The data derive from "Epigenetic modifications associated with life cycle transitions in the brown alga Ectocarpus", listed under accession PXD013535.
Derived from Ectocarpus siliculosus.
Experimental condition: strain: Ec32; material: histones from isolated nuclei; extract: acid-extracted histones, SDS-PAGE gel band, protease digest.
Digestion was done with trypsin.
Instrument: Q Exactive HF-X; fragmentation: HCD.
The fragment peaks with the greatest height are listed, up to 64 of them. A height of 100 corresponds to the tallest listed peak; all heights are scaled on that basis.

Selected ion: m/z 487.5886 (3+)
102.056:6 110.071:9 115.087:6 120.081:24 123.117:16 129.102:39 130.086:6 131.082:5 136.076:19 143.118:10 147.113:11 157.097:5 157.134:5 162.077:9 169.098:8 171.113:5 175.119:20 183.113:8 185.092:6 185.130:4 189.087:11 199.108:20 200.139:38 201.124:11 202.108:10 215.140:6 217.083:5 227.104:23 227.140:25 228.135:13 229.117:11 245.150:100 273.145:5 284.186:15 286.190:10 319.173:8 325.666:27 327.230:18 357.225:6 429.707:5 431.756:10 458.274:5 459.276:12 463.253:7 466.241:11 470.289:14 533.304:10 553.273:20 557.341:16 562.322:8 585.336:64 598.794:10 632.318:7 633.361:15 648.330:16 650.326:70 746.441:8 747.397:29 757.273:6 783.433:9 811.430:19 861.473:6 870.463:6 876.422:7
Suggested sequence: RTVEVPEPSFGSR
Certainty: almost certain
PTMs: none
Molecular formula: C63H101N19O21
Error: +1.4 ppm
Share of listed intensity explained: 33%
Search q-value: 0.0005
Taxon: Ectocarpus siliculosus
Neutral mass: 1459.744 Da
Specificity: one end was not made by the enzyme
Assigned peaks:
- immonium E, 102.06
- immonium F, 120.08
- y1, 175.12
- y3, 319.17
- y6^2, 325.67
- b3, 357.23
- y8-18^2, 429.71
- y4, 466.24
- y5, 553.27
- a5, 557.34
- b5, 585.34
- y6-18, 632.32
- y6, 650.33
- a7, 783.43
- b7, 811.43
- y8, 876.42